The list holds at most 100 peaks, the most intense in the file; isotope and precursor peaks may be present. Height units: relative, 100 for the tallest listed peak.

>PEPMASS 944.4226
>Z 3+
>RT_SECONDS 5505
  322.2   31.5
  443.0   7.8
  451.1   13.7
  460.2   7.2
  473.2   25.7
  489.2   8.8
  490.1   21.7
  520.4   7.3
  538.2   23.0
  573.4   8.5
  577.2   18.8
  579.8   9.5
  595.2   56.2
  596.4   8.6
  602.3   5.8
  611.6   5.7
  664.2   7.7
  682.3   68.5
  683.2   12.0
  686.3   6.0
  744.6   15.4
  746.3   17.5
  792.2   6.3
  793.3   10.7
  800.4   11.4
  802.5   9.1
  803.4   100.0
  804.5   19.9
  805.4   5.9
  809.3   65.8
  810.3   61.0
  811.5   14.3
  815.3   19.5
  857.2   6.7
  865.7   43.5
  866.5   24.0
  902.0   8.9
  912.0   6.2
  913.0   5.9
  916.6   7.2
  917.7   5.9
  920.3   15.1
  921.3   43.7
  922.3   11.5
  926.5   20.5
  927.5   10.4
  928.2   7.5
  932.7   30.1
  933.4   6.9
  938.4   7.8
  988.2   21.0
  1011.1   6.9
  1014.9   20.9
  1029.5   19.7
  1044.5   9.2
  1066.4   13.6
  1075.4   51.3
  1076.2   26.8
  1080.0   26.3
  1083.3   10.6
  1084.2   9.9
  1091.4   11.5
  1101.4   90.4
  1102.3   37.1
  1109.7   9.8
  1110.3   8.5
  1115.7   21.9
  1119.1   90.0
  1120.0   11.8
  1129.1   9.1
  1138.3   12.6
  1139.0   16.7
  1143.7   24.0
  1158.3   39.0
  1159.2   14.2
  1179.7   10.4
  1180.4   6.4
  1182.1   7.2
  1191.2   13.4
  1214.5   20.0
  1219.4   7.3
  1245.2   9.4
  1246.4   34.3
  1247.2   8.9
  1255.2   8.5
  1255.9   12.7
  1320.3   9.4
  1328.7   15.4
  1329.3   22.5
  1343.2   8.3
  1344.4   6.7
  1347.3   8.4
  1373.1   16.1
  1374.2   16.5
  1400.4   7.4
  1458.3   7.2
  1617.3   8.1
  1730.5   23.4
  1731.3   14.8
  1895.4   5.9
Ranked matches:
* (+229.16)-MESPEPEESQDEIYQQSGSEFR (secure)
Theoretical neutral mass: 2830.2442 Da; Matched intensity: 60%; Backbone bonds with an ion: 14 of 21; Species: Mus musculus
Annotation: {"803.4": "b5", "1101.4": "y9", "1119.1": "b17++", "682.3": "y6", "809.3": "b12++", "595.2": "y5", "1075.4": "b16++", "921.3": "y8-NH3", "865.7": "b13++", "1158.3": "b8", "1102.3": "y9 isotope", "1246.4": "b20-H2O++", "322.2": "y2", "1730.5": "b13", "538.2": "y4", "1329.3": "b21++", "490.1": "b2", "1014.9": "y17++", "1214.5": "y10", "804.5": "b5 isotope", "1029.5": "b7", "577.2": "b3", "744.6": "b11++", "920.3": "y8-H2O", "1731.3": "b13 isotope", "1159.2": "b8 isotope", "451.1": "y3", "1066.4": "b16-H2O++", "1191.2": "b19++", "1255.9": "b20++", "683.2": "y6 isotope", "922.3": "y8-NH3 isotope", "800.4": "b12-H2O++", "793.3": "y7-NH3", "1083.3": "y9-H2O", "902.0": "y15++", "664.2": "y6-H2O", "1182.1": "b19-H2O++", "792.2": "y7-H2O"}

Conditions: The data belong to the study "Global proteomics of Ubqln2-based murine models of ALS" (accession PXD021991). Organisms in this study: Homo sapiens and Mus musculus. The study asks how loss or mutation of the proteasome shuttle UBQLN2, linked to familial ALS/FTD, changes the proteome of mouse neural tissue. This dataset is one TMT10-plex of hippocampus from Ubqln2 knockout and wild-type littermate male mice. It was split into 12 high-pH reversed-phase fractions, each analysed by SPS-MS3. Protease: trypsin. Peptides were fragmented with CID. Expect fragment mass errors of up to 0.5 m/z.